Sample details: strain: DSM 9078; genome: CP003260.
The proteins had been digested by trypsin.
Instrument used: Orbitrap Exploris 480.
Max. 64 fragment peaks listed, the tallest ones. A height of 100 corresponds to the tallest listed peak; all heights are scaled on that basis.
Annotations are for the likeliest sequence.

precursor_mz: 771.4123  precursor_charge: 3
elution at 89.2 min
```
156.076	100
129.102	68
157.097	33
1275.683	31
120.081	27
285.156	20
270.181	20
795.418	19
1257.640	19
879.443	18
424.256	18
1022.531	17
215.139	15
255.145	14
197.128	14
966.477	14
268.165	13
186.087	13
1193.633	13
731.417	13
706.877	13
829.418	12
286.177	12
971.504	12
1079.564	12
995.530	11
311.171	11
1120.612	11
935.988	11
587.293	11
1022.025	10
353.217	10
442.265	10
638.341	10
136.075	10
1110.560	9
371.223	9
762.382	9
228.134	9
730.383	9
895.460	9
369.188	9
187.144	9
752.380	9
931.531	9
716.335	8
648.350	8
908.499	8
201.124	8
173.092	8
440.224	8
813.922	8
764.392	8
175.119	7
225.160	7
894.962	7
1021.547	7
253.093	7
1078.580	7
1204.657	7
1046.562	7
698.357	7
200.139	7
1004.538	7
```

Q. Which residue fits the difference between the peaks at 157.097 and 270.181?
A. gap=113.084; residue=leucine or isoleucine (L/I); residue mass=113.084

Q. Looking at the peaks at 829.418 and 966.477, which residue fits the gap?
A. The gap is 137.059, which matches histidine (H), residue mass 137.059.

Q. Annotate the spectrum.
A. {"y1": 156.076, "y2": 255.145, "y3": 369.188, "y4": 440.224, "y5": 587.293, "y6": 716.335, "y7": 829.418, "y8": 966.477, "y9": 1079.564, "y11": 1275.683, "y11^2+": 638.341, "y12^2+": 706.877, "y13^2+": 764.392, "y14^2+": 813.922, "y15^2+": 879.443, "y16^2+": 935.988, "y17^2+": 971.504, "y18^2+": 1022.025, "b2": 157.097, "b3": 270.181, "b5": 442.265, "y12-NH3^2+": 698.357, "b4-H2O": 353.217, "b5-H2O": 424.256, "a2": 129.102, "internal-TA": 173.092, "internal-AN": 186.087, "internal-LT-CO": 187.144, "internal-PV": 197.128, "internal-LT": 215.139, "internal-DH": 253.093, "internal-LTA-H2O": 268.165, "internal-ANV": 285.156, "internal-LTA": 286.177, "imm F": 120.081, "y18^2+ iso1": 1022.531}

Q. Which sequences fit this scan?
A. GVLTAIMVDHPVIHLEFANVH (prob. 0.99)

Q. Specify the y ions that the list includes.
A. y1, y2, y3, y4, y5, y6, y7, y8, y9, y11, y12, y13, y14, y15, y16, y17 and y18.